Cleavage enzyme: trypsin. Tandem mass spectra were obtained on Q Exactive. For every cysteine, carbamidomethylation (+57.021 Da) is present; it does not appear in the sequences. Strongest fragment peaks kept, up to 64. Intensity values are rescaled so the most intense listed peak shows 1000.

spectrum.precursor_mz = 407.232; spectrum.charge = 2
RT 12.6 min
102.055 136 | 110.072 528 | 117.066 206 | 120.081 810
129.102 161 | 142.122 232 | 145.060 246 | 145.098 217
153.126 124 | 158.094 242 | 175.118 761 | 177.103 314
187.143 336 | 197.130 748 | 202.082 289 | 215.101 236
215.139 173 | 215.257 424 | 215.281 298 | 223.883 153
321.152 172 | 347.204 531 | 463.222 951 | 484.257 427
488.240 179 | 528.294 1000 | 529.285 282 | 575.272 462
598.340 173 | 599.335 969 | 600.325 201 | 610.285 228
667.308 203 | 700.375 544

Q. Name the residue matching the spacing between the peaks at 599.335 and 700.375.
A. The match is threonine (T): gap 101.040, residue mass 101.048.

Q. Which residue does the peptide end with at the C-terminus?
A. R, arginine.

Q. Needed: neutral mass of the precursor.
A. 812.449 Da, the result of (m/z minus 1.00728) times 2.

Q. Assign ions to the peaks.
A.
y1	175.12
y4	528.29
y5	599.34
y6	700.38
b2	215.14
y1-NH3	158.09
b2-H2O	197.13
a2	187.14

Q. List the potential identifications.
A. LTAPQQR
Est. probability: 95%

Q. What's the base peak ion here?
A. Ion y4 is the peak at m/z 528.294: the last 4 residues (PQQR), charge 1+.